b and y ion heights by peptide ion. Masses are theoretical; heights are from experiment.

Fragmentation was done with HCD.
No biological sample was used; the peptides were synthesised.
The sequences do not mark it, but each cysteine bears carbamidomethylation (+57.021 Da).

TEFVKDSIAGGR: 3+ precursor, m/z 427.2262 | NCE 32
175.1190 / 14 "y1"
180.6031 / 3 "y4 2+"
231.0975 / 41 "b2"
232.1404 / 4 "y2"
289.1619 / 44 "y3"
360.1990 / 100 "y4"
378.1660 / 11 "b3"
402.2221 / 38 "y8 2+"
451.7563 / 8 "y9 2+"
473.2831 / 11 "y5"
477.2344 / 3 "b4"
525.2905 / 13 "y10 2+"
553.2798 / 1 "b11 2+"
560.3151 / 43 "y6"
589.8118 / 3 "y11 2+"
675.3420 / 69 "y7"
720.3563 / 3 "b6"
803.4370 / 45 "y8"
807.3883 / 10 "b7"
902.5054 / 7 "y9"

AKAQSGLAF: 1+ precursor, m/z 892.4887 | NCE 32
200.1394 / 40 "b2"
237.1234 / 11 "y2"
271.1765 / 15 "b3"
399.2350 / 35 "b4"
486.2671 / 28 "b5"
543.2885 / 23 "b6"
622.3195 / 20 "y6"
656.3726 / 100 "b7"
693.3566 / 13 "y7"
727.4097 / 75 "b8"

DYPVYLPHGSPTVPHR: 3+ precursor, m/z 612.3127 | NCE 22
279.0975 / 19 "b2"
376.1503 / 3 "b3"
409.2306 / 3 "y3"
542.7859 / 6 "y10 2+"
599.3280 / 6 "y11 2+"
680.8597 / 25 "y12 2+"
706.3995 / 3 "y6"
730.3939 / 14 "y13 2+"
778.9202 / 100 "y14 2+"
1084.5647 / 3 "y10"

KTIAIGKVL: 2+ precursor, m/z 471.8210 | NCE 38
132.1019 / 55 "y1"
230.1499 / 55 "b2"
231.1703 / 82 "y2"
343.2340 / 27 "b3"
359.2653 / 36 "y3"
414.2711 / 73 "b4"
416.2867 / 91 "y4"
527.3552 / 100 "b5"
529.3708 / 27 "y5"
584.3766 / 64 "b6"
600.4079 / 45 "y6"
712.4716 / 73 "b7"
713.4920 / 45 "y7"
814.5397 / 18 "y8"

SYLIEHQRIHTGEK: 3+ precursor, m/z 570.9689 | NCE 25
147.1128 / 8 "y1"
251.1026 / 21 "b2"
364.1867 / 12 "b3"
434.2245 / 3 "y4"
484.7672 / 4 "y8 2+"
553.2967 / 11 "y9 2+"
570.8116 / 56 "b9 2+"
617.8180 / 27 "y10 2+"
674.3600 / 48 "y11 2+"
730.9020 / 100 "y12 2+"
782.8970 / 6 "b13 2+"

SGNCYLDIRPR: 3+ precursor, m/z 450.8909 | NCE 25
145.0608 / 18 "b2"
175.1190 / 1 "y1"
259.1037 / 5 "b3"
271.1821 / 100 "y4 2+"
272.1717 / 2 "y2"
328.6956 / 9 "y5 2+"
385.2376 / 22 "y6 2+"
419.1343 / 3 "b4"
466.7693 / 42 "y7 2+"
541.3569 / 9 "y4"
546.7845 / 76 "y8 2+"
603.8060 / 54 "y9 2+"
632.3168 / 31 "y10 2+"
810.3087 / 2 "b7"

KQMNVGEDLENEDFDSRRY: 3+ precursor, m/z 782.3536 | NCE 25
291.1613 / 14 "y4 2+"
422.2090 / 29 "y6 2+"
722.3286 / 43 "y11 2+"
872.8741 / 71 "y14 2+"
922.4083 / 14 "y15 2+"
979.4297 / 29 "y16 2+"
1044.9500 / 100 "y17 2+"
1108.9792 / 57 "y18 2+"

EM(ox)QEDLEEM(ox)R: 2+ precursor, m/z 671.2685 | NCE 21
175.1190 / 14 "y1"
277.0853 / 28 "b2"
322.1544 / 27 "y2"
405.1439 / 7 "b3"
451.1969 / 75 "y3"
469.2002 / 1 "y7 2+"
533.2295 / 36 "y8 2+"
534.1865 / 8 "b4"
580.2396 / 100 "y4"
606.7472 / 9 "y9 2+"
649.2134 / 5 "b5"
693.3236 / 46 "y5"
762.2974 / 6 "b6"
808.3505 / 73 "y6"
891.3400 / 5 "b7"
937.3931 / 41 "y7"
1065.4517 / 43 "y8"
1167.4181 / 2 "b9"

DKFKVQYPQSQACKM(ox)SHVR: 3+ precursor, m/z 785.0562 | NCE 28
175.1190 / 27 "y1"
244.1292 / 38 "b2"
274.1874 / 6 "y2"
391.1976 / 42 "b3"
411.2463 / 6 "y3"
467.2233 / 8 "y7 2+"
498.2783 / 11 "y4"
502.7419 / 9 "y8 2+"
519.2925 / 23 "b4"
566.7711 / 5 "y9 2+"
610.2872 / 20 "y10 2+"
618.3610 / 25 "b5"
645.3137 / 8 "y5"
675.3461 / 5 "b11 2+"
710.8646 / 9 "b12 2+"
722.8428 / 100 "y12 2+"
746.4196 / 22 "b6"
804.3745 / 59 "y13 2+"
868.4038 / 59 "y14 2+"
909.4828 / 23 "b7"
917.9380 / 81 "y15 2+"
933.4393 / 16 "y7"
981.9855 / 55 "y16 2+"
1004.4764 / 14 "y8"
1055.5197 / 34 "y17 2+"
1132.5350 / 6 "y9"
1219.5670 / 9 "y10"

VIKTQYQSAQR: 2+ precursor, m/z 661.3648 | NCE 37
175.1190 / 14 "y1"
213.1598 / 5 "b2"
374.2146 / 6 "y3"
442.3024 / 6 "b4"
461.2467 / 15 "y4"
555.2885 / 28 "y9 2+"
589.3052 / 17 "y5"
611.8306 / 5 "y10 2+"
752.3686 / 42 "y6"
880.4272 / 43 "y7"
981.4749 / 100 "y8"
1109.5698 / 39 "y9"

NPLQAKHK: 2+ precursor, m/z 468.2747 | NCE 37
147.1128 / 54 "y1"
212.1030 / 36 "b2"
284.1717 / 100 "y2"
325.1870 / 42 "b3"
362.7269 / 27 "y6 2+"
411.2532 / 100 "y7 2+"
412.2667 / 10 "y3"
453.2456 / 14 "b4"
483.3038 / 53 "y4"
611.3624 / 71 "y5"
724.4464 / 74 "y6"
821.4992 / 13 "y7"

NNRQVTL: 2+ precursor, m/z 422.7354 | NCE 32
132.1019 / 55 "y1"
229.0931 / 6 "b2"
233.1496 / 68 "y2"
257.1300 / 20 "b4 2+"
357.1881 / 11 "b6 2+"
365.7140 / 4 "y6 2+"
385.1942 / 46 "b3"
513.2528 / 100 "b4"
612.3212 / 77 "b5"
616.3777 / 16 "y5"
713.3689 / 30 "b6"
730.4206 / 13 "y6"